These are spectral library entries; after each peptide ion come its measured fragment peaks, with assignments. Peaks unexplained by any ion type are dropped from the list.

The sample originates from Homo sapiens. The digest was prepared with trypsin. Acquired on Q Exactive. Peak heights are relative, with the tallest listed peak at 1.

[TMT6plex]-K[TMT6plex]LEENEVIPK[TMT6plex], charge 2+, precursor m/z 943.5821
230.170, int 0.617 <tag ion>
244.093, int 0.020 <int EN>
359.249, int 0.018 <y1-NH3>
376.276, int 0.193 <y1>
473.328, int 0.883 <y2>
536.824, int 0.153 <b5 2+>
559.433, int 0.108 <a1>
586.413, int 0.087 <y3>
587.428, int 0.294 <b1>
650.879, int 0.093 <b7 2+>
672.518, int 0.044 <a2>
700.511, int 0.105 <b2>
801.560, int 0.056 <a3>
829.554, int 0.136 <b3>
930.602, int 0.057 <a4>
958.597, int 0.124 <b4>
1044.651, int 0.022 <a5>
1072.639, int 0.212 <b5>
1173.688, int 0.542 <a6>
1183.669, int 0.035 <b6-H2O>
1201.682, int 1.000 <b6>
1272.757, int 0.162 <a7>
1300.751, int 0.300 <b7>
1385.840, int 0.056 <a8>
1413.836, int 0.120 <b8>
Certainty: confident

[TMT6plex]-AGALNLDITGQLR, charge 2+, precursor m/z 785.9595
101.071, int 0.083 <immonium Q>
112.087, int 0.050 <immonium R-NH3>
158.092, int 0.151 <y1-NH3>
175.119, int 0.481 <y1>
186.087, int 0.106 <int GQ>
197.128, int 0.061 <int IT-H2O>
200.139, int 0.041 <int LN-CO>
215.139, int 0.060 <int IT>
228.134, int 0.183 <int LN>
230.170, int 0.848 <tag ion>
271.177, int 0.143 <y2-NH3>
273.212, int 0.270 <a1>
287.135, int 0.121 <int TGQ>
288.203, int 0.083 <y2>
299.171, int 0.062 <int ALN>
301.207, int 0.265 <b1>
330.234, int 0.054 <a2>
343.161, int 0.104 <int NLD>
358.229, int 0.320 <b2>
399.235, int 0.044 <y3-NH3>
401.271, int 0.301 <a3>
429.266, int 0.519 <b3>
456.248, int 0.096 <int LNLD>
473.284, int 0.108 <y4>
514.356, int 0.078 <a4>
542.350, int 0.311 <b4>
557.305, int 0.064 <y5-NH3>
574.332, int 0.099 <y5>
628.398, int 0.071 <a5>
656.393, int 0.534 <b5>
669.404, int 0.041 <y6-H2O>
687.415, int 0.790 <y6>
741.483, int 0.067 <a6>
769.478, int 0.111 <b6>
802.442, int 0.113 <y7>
867.479, int 0.059 <b7-NH3>
884.504, int 1.000 <b7>
915.529, int 0.082 <y8>
997.588, int 0.099 <b8>
1012.542, int 0.075 <y9-NH3>
1029.568, int 0.130 <y9>
1098.632, int 0.037 <b9>
1142.655, int 0.090 <y10>
1155.655, int 0.044 <b10>
1213.692, int 0.050 <y11>
1270.714, int 0.157 <y12>
Certainty: confident